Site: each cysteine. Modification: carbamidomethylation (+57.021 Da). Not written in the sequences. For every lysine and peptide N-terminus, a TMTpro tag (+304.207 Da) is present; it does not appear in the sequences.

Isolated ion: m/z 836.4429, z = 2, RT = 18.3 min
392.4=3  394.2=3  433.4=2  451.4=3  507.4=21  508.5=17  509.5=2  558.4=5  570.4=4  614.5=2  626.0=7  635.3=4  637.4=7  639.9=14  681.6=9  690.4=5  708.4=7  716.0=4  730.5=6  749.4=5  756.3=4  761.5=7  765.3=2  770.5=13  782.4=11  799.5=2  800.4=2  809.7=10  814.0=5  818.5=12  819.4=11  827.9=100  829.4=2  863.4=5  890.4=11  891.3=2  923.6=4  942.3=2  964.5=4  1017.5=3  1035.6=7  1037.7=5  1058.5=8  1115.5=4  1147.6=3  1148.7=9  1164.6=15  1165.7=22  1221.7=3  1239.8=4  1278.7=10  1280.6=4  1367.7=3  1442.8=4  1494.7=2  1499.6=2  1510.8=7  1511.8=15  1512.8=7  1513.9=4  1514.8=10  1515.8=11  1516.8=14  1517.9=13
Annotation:
- 827.9: precursor-H2O++
- 1165.7: y8
- 507.4: b2
- 1164.6: b8
- 809.7: y5
- 1148.7: y8-NH3
- 637.4: y3
- 1035.6: b7
- 708.4: y4
- 1037.7: y7
- 690.4: y4-H2O
- 749.4: b4
- 863.4: b5
- 635.3: b3
- 964.5: b6
- 923.6: y6
- 392.4: b1
- 451.4: y1
- 1221.7: b9
- 1017.5: b7-H2O
- 433.4: y1-H2O
First choice: SDQNNTAEGK
How sure: near certain
Modifications: only the fixed ones | Chemical formula: C56[13C]14H116N16[15N]4O26 | Monoisotopic mass: 1670.8721 Da | Mass error: -0.5 ppm | Intensity explained: 46% | Cleavages seen: 9 of 9 | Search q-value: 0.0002 | Protein: THUMP domain-containing protein 1 (THUMPD1, Q9NXG2) | Observed mass: 1670.871 Da

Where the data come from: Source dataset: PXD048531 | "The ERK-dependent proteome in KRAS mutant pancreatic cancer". Source organism: Homo sapiens. The study maps ERK-dependent protein and phosphosite changes in KRAS mutant pancreatic cancer cell lines treated with the selective ERK1/2 inhibitor SCH772984 or DMSO for 1 and 24 h. Each cell line forms one TMTpro 16-plex set (quadruplicates per condition and time), fractionated by high-pH reversed phase and analysed for global proteome and Fe-NTA/TiO2-enriched phosphoproteome. The proteins had been digested by trypsin. Fragmentation by CID; spectra measured on Orbitrap Fusion Lumos. Fragment masses are of low resolution, good to about 0.5 m/z.